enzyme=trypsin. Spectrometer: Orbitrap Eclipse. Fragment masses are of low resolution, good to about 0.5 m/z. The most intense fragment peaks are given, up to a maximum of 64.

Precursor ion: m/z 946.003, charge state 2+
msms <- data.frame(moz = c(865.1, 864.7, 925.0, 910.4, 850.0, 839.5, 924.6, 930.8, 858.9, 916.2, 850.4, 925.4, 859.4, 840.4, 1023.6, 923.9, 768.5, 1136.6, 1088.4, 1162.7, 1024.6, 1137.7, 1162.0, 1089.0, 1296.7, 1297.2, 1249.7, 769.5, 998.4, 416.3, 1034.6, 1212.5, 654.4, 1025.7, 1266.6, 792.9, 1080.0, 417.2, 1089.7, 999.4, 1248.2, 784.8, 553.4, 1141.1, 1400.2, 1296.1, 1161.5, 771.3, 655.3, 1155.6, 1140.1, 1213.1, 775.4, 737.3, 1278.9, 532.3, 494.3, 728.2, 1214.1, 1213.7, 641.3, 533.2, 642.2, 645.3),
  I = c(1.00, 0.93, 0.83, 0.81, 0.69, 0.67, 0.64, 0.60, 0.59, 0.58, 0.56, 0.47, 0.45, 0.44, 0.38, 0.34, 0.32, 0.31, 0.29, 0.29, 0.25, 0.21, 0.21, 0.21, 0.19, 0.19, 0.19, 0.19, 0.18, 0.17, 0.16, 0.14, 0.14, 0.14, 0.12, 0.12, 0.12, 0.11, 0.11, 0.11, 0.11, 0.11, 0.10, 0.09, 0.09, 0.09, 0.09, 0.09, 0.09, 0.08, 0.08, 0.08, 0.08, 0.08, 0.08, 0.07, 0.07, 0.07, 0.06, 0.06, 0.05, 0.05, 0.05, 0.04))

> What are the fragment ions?
416.3 → y4
553.4 → y5
654.4 → y6
768.5 → y7
839.5 → y8
910.4 → y9
1023.6 → y10
1136.6 → y11
1249.7 → y12
642.2 → b6
858.9 → b17^2+
737.3 → b7-18
850.4 → b8-18
1034.6 → b10-18
769.5 → y7 M+1
840.4 → y8 M+1
1024.6 → y10 M+1
1137.7 → y11 M+1

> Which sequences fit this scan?
TPEDAQLLLAANTHLGAR
P(correct): 99%

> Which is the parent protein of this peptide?
Small ribosomal subunit protein uS2B (RPS0B, P46654), residues 10 to 27 (shared; other genes: 1).

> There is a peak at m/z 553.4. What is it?
The ion observed at m/z 553.4 is y5. It represents the last 5 residues (HLGAR), charge 1+.